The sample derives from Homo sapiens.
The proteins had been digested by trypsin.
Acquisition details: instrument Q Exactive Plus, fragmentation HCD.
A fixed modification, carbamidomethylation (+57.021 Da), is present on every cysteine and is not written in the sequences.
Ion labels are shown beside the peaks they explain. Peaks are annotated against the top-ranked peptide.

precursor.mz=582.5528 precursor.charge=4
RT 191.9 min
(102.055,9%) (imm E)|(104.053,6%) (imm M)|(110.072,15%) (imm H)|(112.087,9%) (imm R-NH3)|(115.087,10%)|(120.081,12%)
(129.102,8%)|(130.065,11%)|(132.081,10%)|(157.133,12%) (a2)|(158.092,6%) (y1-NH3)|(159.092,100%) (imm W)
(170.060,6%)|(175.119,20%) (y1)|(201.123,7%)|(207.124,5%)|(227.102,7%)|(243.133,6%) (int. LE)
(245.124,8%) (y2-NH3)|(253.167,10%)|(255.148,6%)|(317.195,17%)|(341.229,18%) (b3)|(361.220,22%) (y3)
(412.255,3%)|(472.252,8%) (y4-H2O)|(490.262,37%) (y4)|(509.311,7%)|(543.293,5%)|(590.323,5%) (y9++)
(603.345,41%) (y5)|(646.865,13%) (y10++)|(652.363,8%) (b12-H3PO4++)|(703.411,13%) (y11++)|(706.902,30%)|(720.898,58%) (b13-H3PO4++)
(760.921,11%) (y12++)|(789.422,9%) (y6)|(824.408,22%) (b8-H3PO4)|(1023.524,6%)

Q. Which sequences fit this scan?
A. ALRPAS[Phospho]MDLLRPHWLEVSR
P(correct): 0.99

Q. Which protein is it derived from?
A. Lck-interacting transmembrane adapter 1 (LIME1, Q9H400), residues 90 to 108.

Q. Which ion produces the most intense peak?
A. The ion imm W accounts for m/z 159.092: the immonium ion of tryptophan.